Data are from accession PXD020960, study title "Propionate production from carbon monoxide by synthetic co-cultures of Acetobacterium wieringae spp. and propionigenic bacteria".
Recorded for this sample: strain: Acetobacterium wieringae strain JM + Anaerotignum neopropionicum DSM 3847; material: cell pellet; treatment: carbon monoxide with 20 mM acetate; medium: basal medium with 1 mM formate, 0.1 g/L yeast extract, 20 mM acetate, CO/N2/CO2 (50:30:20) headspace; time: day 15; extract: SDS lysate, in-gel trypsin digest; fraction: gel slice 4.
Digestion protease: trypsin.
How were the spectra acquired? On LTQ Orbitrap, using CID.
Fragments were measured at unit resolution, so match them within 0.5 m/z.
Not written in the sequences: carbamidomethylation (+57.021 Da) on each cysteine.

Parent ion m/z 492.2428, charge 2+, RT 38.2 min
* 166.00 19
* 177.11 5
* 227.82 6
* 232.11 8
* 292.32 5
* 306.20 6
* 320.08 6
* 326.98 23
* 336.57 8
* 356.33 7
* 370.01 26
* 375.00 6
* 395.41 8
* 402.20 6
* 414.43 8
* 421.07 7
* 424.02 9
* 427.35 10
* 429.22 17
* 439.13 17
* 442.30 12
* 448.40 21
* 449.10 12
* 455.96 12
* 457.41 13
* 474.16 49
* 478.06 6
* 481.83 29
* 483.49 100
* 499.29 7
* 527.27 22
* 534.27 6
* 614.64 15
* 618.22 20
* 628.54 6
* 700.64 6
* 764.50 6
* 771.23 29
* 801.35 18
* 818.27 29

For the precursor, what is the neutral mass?
The calculation (m/z − 1.00728) × 2 returns 982.471 Da.

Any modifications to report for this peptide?
No, none.

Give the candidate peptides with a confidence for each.
  VIEGQSGFF, 90%

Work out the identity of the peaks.
y1 (166.00); y3 (370.01); y7 (771.23); b5 (527.27); b8 (818.27); y4-H2O (439.13); b8-NH3 (801.35); a5 (499.29); precursor-H2O^2 (483.49)

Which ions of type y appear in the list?
y1, y3 and y7.

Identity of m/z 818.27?
The signal at m/z 818.27 corresponds to b8, namely the first 8 residues (VIEGQSGF), charge 1+.

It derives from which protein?
Putative septation protein SpoVG (spoVG, A0A1F2PNI1, Acetobacterium wieringae), residues 36 to 44.